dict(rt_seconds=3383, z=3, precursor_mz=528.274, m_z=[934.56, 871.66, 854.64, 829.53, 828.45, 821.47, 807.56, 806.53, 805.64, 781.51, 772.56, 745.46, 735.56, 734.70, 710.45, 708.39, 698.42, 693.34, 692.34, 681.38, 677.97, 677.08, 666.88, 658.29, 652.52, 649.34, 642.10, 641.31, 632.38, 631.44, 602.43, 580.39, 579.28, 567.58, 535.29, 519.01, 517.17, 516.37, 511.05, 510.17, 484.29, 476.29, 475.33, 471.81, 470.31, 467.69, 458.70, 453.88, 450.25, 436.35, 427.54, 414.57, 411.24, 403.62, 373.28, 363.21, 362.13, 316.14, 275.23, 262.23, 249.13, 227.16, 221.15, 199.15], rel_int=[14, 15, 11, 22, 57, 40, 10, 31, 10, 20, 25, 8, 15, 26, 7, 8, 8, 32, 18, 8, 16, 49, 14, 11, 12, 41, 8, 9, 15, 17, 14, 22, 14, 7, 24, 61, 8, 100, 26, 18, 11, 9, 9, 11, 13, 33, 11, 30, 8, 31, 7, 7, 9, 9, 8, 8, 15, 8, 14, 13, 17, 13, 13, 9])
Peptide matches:
1. YSDKITLLNGTDSR, 99%
Modifications: none; Monoisotopic mass: 1581.7999 Da; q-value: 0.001; Protein match: Uncharacterized hydrolase SAV2581 (SAV2581, Q99R57); Protein positions: 218-231; Precursor neutral mass: 1581.800 Da
Assignments: 649.34 [y(6)]; 821.47 [b(7)]; 467.69 [b(8) 2+]; 535.29 [y(5)]; 934.56 [b(8)]; 666.88 [y(12) 2+]; 262.23 [y(2)]; 411.24 [b(7) 2+]; 708.39 [b(6)]; 710.45 [y(13) 2+]

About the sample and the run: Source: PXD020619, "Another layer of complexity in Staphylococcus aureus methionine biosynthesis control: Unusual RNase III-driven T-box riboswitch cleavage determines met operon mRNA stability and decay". The sample was obtained from Staphylococcus aureus subsp. aureus str. Newman. Sample conditions: strain: Newman; material: cells; medium: chemically defined medium without methionine; treatment: methionine addition after methionine deprivation; dose: 10 mM methionine; time: 60 min after methionine addition; method: Orbitrap Elite, label-free. For digestion, trypsin was used. The peptide ions were fragmented by CID. Fragment masses are of low resolution, good to about 0.5 m/z.